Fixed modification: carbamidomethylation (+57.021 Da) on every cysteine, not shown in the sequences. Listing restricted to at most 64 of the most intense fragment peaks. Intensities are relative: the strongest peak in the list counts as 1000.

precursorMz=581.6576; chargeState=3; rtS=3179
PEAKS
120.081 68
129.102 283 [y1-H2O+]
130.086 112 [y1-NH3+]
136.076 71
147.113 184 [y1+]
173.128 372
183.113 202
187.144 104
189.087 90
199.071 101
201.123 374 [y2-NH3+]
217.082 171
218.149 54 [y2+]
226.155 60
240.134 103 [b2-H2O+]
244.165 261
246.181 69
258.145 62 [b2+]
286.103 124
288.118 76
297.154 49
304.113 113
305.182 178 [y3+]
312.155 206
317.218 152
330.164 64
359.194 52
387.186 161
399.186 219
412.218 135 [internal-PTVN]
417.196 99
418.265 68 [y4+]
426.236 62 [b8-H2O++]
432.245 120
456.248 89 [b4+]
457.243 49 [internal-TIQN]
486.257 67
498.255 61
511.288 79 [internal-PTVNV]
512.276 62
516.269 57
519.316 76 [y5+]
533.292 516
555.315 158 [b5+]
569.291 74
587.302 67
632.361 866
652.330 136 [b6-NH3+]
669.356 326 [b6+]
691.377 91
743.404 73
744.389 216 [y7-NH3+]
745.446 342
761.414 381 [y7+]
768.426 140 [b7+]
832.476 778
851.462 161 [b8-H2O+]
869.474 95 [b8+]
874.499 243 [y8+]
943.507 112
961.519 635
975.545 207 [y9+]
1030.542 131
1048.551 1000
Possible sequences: {"KEPTVNVTIQNTISAK": "confident"}
Modified residues: none | Chemical formula: C75H131N21O26 | Error: -3.7 ppm | Intensity explained: 33% | Backbone bonds with an ion: 12 of 15 | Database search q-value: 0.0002 | From protein: Uncharacterized protein (PBR_1730, D8DW09) | Protein positions: 236-251 | Order taken from the database: K1-E2, P3-T4, Q10-N11
Looks chimeric with: ISESIVTDAVK (2+, m/z 581.32): y2+ 246.18, y3+ 317.22, b3+ 330.16, b4+ 417.20, y4+ 432.25, y5+ 533.29, y6+ 632.36, y7+ 745.45, y8+ 832.48, y9+ 961.52, y10+ 1048.55

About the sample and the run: Sample species: Segatella baroniae B14. The digest was prepared with trypsin. Spectra were recorded on Q Exactive HF using HCD fragmentation.